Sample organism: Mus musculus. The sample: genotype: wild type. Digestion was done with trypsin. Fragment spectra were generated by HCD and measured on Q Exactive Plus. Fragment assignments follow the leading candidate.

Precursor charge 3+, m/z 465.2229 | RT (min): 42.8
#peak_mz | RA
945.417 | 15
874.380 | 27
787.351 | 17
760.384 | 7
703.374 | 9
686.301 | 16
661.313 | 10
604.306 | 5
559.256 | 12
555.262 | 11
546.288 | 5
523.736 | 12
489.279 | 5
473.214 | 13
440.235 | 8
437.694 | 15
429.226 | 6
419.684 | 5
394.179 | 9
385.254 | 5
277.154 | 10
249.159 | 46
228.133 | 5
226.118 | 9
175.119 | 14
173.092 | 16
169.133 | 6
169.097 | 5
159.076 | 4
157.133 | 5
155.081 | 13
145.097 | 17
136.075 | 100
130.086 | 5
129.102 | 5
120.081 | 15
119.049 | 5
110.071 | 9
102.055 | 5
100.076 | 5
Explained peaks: y1 175.119, y3 440.235, y4 555.262, y5 686.301, y6 787.351, y6++ 394.179, y7 874.380, y7++ 437.694, y8 945.417, y8++ 473.214, y9++ 523.736, y10++ 559.256, b2 277.154, a2 249.159, AT-CO internal 145.097, AT-H2O internal 155.081, AS internal 159.076, AT internal 173.092, Imm-H 110.071, Imm-Y 136.075
Candidate sequences:
1. YLATASTMDH[Carbamidomethyl]AR, probability 75%
Precursor neutral mass: 1392.647 Da